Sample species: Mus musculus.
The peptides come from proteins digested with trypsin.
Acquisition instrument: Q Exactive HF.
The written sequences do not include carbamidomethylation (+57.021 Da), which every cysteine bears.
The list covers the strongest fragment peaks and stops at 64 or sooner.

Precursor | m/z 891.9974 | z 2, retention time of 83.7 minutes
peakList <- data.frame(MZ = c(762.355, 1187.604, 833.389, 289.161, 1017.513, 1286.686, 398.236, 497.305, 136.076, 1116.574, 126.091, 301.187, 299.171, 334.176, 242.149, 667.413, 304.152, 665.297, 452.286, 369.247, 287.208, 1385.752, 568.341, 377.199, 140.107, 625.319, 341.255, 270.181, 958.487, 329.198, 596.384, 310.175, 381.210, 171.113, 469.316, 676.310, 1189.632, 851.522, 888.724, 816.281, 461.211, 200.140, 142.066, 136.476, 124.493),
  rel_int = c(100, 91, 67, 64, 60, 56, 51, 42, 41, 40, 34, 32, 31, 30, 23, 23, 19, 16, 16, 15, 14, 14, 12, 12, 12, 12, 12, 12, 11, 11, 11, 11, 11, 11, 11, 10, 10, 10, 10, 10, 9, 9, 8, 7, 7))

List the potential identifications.
VGLQVVAVK[Propionyl]APGFGDNR [fairly high]

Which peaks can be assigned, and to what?
y7 (762.355) | y11 (1187.604) | y8 (833.389) | y2 (289.161) | y9 (1017.513) | y12 (1286.686) | b4 (398.236) | b5 (497.305) | y10 (1116.574) | int(GLQ) (299.171) | int(LQ) (242.149) | b7 (667.413) | y6 (665.297) | int(VK[Propionyl]AP) (452.286) | int(VVAV) (369.247) | y13 (1385.752) | b3 (270.181) | b6 (596.384) | b4-17 (381.210) | int(GL) (171.113) | a5 (469.316) | y4 (461.211)

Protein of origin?
60 kDa heat shock protein, mitochondrial (Hspd1, P63038), residues 293 to 309.

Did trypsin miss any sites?
Missed sites: 0.